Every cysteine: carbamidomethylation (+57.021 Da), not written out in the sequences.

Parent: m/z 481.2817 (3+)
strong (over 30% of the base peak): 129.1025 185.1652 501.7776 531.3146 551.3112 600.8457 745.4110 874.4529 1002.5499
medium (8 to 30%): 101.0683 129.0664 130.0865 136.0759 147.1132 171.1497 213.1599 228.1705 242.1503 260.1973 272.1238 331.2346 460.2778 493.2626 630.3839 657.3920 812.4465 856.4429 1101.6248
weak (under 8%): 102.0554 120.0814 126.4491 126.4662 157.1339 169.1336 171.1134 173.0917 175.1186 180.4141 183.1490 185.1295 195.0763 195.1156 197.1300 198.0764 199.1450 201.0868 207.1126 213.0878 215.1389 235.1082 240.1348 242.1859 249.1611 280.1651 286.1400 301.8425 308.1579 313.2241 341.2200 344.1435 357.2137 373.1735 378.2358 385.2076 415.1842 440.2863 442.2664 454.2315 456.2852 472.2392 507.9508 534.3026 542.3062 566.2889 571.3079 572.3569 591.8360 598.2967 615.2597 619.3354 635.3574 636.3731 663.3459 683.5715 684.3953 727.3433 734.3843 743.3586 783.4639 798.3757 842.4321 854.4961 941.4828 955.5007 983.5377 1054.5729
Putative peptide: GAIVVKEDVAEALK
Posterior probability: 99%
Mods: none | Calculated mass: 1440.8188 Da | Mass error: +3.1 ppm | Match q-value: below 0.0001 | Species: Sordaria macrospora | Order taken from the database: G1-A2
Matched peaks:
y_1+: 147.11
y_2+: 260.20
y_3+: 331.23
y_4+: 460.28
y_5+: 531.31
y_6+: 630.38
y_7+: 745.41
y_8+: 874.45
y_9+: 1002.55
y_9++: 501.78
y_10+: 1101.62
y_10++: 551.31
y_11++: 600.85
y_12++: 657.39
b_2+: 129.07
b_3+: 242.15
b_4+: 341.22
b_5+: 440.29
b_8+: 812.45
y_1-H2O+: 129.10
y_1-NH3+: 130.09
y_2-H2O+: 242.19
y_3-H2O+: 313.22
y_4-H2O+: 442.27
y_8-H2O+: 856.44
y_9-NH3++: 493.26
y_10-H2O++: 542.31
y_11-H2O++: 591.84
y_13-NH3++: 684.40
int. AI-CO: 157.13
int. VA: 171.11
int. VV-CO: 171.15
int. AE-CO: 173.09
int. AI: 185.13
int. IV-CO: 185.17
int. VV: 199.15
int. AE: 201.09
int. IV: 213.16
int. VK: 228.17
int. AEA: 272.12
int. DVA: 286.14
int. EDV: 344.14
int. VKE: 357.21
int. KED: 373.17
int. AEAL: 385.21
int. EDVA: 415.18
int. VVKE: 456.29
int. VKED: 472.24
E immonium: 102.06

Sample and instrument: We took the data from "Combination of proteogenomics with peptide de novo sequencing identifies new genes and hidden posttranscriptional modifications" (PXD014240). The sample derives from Sordaria macrospora. Sample details: strain: R19027 (wild type); genotype: wild type; genome: PRJNA391581; material: mycelium; time: 7 days; medium: BMM liquid medium; method: trypsin digestion, pH 8. Digested with trypsin.